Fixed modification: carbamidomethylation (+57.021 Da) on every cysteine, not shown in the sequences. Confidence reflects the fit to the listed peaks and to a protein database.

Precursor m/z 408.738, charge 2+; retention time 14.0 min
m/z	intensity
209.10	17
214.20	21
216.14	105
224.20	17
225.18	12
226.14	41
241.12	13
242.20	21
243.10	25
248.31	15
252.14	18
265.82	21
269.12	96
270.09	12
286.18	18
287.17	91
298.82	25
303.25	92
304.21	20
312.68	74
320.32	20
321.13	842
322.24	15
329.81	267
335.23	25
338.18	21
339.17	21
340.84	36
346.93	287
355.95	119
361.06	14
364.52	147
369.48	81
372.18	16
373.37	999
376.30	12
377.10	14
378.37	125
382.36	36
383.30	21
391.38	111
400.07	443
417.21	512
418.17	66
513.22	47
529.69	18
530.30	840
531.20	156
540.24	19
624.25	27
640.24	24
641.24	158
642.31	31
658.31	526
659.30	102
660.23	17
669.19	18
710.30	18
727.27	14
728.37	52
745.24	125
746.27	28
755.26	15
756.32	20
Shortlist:
#1 ASQINKR [99%]
Calculated monoisotopic mass: 815.4613 Da
Explained intensity: 58%
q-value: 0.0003
Organism: Bacillus subtilis
Residues whose order the peaks leave open: K6-R7
Peaks accounted for: y4^2 at 265.82; b3-H2O at 269.12; b3 at 287.17; y2 at 303.25; y5^2 at 329.81; y6^2 at 373.37; y3 at 417.21; y3 isotope at 418.17; y4-NH3 at 513.22; y4 at 530.30; y4 isotope at 531.20; b6-H2O at 624.25; y5-NH3 at 641.24; y5 at 658.31; y5 isotope at 659.30; y6-NH3 at 728.37; y6 at 745.24; y6 isotope at 746.27

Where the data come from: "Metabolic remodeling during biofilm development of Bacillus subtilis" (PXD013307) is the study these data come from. Sampled organism(s): Bacillus subtilis subsp. subtilis NCIB 3610 = ATCC 6051 = DSM 10. Sample conditions: strain: NCIB 3610; material: pellicle biofilm cells; time: 28 h. Enzymatic digestion was performed using trypsin. The method of fragmentation was HCD. The fragment scans are low resolution (about ±0.5 m/z).